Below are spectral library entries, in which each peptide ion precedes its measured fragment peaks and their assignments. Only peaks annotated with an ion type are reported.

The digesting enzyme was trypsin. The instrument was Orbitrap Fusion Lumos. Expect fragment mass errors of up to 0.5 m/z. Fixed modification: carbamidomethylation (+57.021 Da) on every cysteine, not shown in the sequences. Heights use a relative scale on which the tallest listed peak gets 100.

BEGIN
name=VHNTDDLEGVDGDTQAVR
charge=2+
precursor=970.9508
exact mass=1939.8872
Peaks
175.25(4) = y(1)
209.29(5) = a(2)
220.23(8) = b(2)-NH3
237.26(31) = b(2)
345.37(2) = y(3)
351.29(11) = b(3)
452.31(4) = b(4)
473.34(2) = y(4)
567.36(6) = b(5)
574.46(28) = y(5)
664.33(4) = b(6)-H2O
671.40(2) = y(6)-H2O
682.36(11) = b(6)
689.42(2) = y(6)
746.52(41) = y(7)
767.48(4) = a(7)
777.49(3) = b(7)-H2O
795.52(8) = b(7)
844.46(4) = y(8)-NH3
861.51(22) = y(8)
896.53(2) = a(8)
906.50(4) = b(8)-H2O
912.80(14) = y(17)-H2O++
921.77(35) = y(17)++
924.51(11) = b(8)
953.43(5) = a(9)
962.76(22) = p-NH3++
981.50(6) = b(9)
999.61(2) = y(10)-H2O
1017.58(57) = y(10)
1052.66(2) = a(10)
1080.63(6) = b(10)
1128.61(7) = y(11)-H2O
1146.60(36) = y(11)
1195.66(6) = b(11)
1259.70(38) = y(12)
1356.70(3) = y(13)-H2O
1367.63(5) = b(13)
1374.72(31) = y(13)
1471.73(3) = y(14)-H2O
1489.77(28) = y(14)
1572.76(6) = y(15)-H2O
1590.79(43) = y(15)
1686.84(6) = y(16)-H2O
1687.80(24) = y(16)-NH3
1704.84(100) = y(16)
1766.80(2) = b(17)
END
Conf.: 99%

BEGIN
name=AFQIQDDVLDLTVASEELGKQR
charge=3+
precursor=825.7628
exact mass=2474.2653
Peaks
330.32(8) = b(3)-NH3
347.37(38) = b(3)
413.44(8) = y(3)-H2O
443.41(8) = b(4)-NH3
460.36(9) = b(4)
488.47(14) = y(4)
571.44(9) = b(5)-NH3
583.37(9) = y(5)-H2O
601.51(13) = y(5)
609.62(9) = y(11)++
686.44(17) = b(6)-NH3
723.73(16) = y(13)++
730.54(14) = y(6)
780.23(32) = y(14)++
859.56(17) = y(7)
887.44(61) = y(16)++
935.73(9) = y(17)-H2O++
944.82(55) = y(17)++
946.57(55) = y(8)
1008.90(58) = y(18)++
1017.62(100) = y(9)
1065.42(65) = y(19)++
1116.72(42) = y(10)
1217.70(85) = y(11)
1330.78(46) = y(12)
1445.80(62) = y(13)
1558.88(45) = y(14)
1888.00(7) = y(17)
END
Conf.: 99%

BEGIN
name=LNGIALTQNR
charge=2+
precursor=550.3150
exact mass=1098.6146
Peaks
175.19(4) = y(1)
228.27(8) = b(2)
267.19(4) = b(3)-H2O
285.23(19) = b(3)
370.32(6) = a(4)
380.26(4) = b(4)-H2O
417.30(7) = y(3)
452.33(6) = b(5)-NH3
518.35(26) = y(4)
541.59(23) = p-H2O++
631.41(36) = y(5)
665.51(5) = b(7)-H2O
685.44(8) = y(6)-NH3
702.43(100) = y(6)
815.54(15) = y(7)
872.54(55) = y(8)
969.55(5) = y(9)-NH3
986.58(16) = y(9)
END
Conf.: 99%

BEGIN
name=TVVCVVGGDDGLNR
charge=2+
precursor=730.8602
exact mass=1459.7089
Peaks
173.15(9) = a(2)
175.16(6) = y(1)
201.16(15) = b(2)
300.35(8) = b(3)
442.27(10) = b(4)-H2O or y(4)-NH3
459.30(20) = y(4)
460.29(9) = b(4)
531.42(6) = a(5)
541.42(10) = b(5)-H2O
557.36(6) = y(5)-NH3
559.34(10) = b(5)
574.40(13) = y(5)
687.46(7) = a(7)
689.39(11) = y(6)
746.38(20) = y(7)
772.60(7) = b(8)
786.44(5) = y(8)-NH3
803.42(89) = y(8)
902.48(100) = y(9)
983.63(6) = y(10)-H2O
1001.53(50) = y(10)
1161.55(57) = y(11)
1260.65(44) = y(12)
END
Conf.: 99%

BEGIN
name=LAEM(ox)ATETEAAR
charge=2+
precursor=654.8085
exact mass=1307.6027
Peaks
175.15(4) = y(1)
185.21(13) = b(2)
246.12(3) = y(2)
314.17(13) = b(3)
317.24(8) = y(3)
446.28(9) = y(4)
461.25(9) = b(4)
498.50(11) = y(9)++
504.34(7) = a(5)
532.20(4) = b(5)
547.32(29) = y(5)
562.69(10) = y(10)++
589.48(13) = y(11)-H2O++
633.27(4) = b(6)
646.00(23) = p-H2O++
658.33(5) = y(6)-H2O
676.34(39) = y(6)
759.37(7) = y(7)-H2O
777.41(90) = y(7)
830.46(10) = y(8)-H2O
848.43(100) = y(8)
977.52(4) = y(9)-H2O
995.47(45) = y(9)
1106.50(10) = y(10)-H2O or a(11)
1124.50(30) = y(10)
1195.56(13) = y(11)
END
Conf.: 99%

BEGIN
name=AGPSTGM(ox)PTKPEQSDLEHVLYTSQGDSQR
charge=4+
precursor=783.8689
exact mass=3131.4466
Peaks
390.35(13) = y(3)
562.35(21) = y(5)
690.50(14) = y(6)
752.42(60) = b(21)+++
777.50(42) = y(7)
816.46(10) = b(9)
839.50(41) = y(22)+++
878.50(58) = y(8)
907.30(36) = y(24)+++
940.82(43) = b(18)++ or y(25)+++
1002.62(30) = y(27)+++
1041.55(83) = y(9) or b(11)
1046.80(12) = y(18)++ or b(20)++
1095.31(71) = y(19)++
1136.60(8) = y(10)-H2O
1154.62(100) = y(10)
1253.64(28) = y(11)
1258.42(26) = y(22)++
1390.76(10) = y(12)
END
Conf.: 99%